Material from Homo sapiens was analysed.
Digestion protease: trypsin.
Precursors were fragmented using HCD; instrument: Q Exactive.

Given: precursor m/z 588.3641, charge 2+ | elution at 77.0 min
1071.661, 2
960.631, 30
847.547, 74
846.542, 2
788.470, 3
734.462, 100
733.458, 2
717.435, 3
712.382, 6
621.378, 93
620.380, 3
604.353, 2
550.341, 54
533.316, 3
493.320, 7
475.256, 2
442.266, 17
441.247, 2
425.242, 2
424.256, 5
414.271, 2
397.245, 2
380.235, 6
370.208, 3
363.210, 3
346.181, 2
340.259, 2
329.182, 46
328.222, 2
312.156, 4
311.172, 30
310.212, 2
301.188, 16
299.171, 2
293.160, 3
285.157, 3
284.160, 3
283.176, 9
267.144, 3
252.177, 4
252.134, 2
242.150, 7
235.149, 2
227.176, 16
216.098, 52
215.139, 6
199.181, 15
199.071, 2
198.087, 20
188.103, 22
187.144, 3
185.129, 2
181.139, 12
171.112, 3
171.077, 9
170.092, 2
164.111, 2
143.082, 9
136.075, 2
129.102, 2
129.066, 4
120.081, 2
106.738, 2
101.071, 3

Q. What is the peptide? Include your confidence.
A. NTLLIAGLQAR(+6)
How sure: 0.99

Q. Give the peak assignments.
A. imm(Q) = 101.071 | internal-AG = 129.066 | y1-NH3 = 164.111 | internal-GL = 171.112 | y1 = 181.139 | internal-IA = 185.129 | internal-TL-CO = 187.144 | a2 = 188.103 | b2-H2O = 198.087 | b2-NH3 = 199.071 | internal-LL-CO = 199.181 | internal-TL = 215.139 | b2 = 216.098 | internal-LL = 227.176 | y2-NH3 = 235.149 | internal-LQ = 242.150 | y2 = 252.177 | internal-GLQ = 299.171 | a3 = 301.188 | internal-TLL-H2O = 310.212 | b3-H2O = 311.172 | b3-NH3 = 312.156 | internal-TLL = 328.222 | b3 = 329.182 | internal-LLI = 340.259 | y3-NH3 = 363.210 | internal-AGLQ = 370.208 | y3 = 380.235 | a4 = 414.271 | b4-H2O = 424.256 | b4-NH3 = 425.242 | b4 = 442.266 | y4 = 493.320 | y5-NH3 = 533.316 | y5 = 550.341 | y6-NH3 = 604.353 | y6 = 621.378 | y7-NH3 = 717.435 | y7 = 734.462 | y8 = 847.547 | y9 = 960.631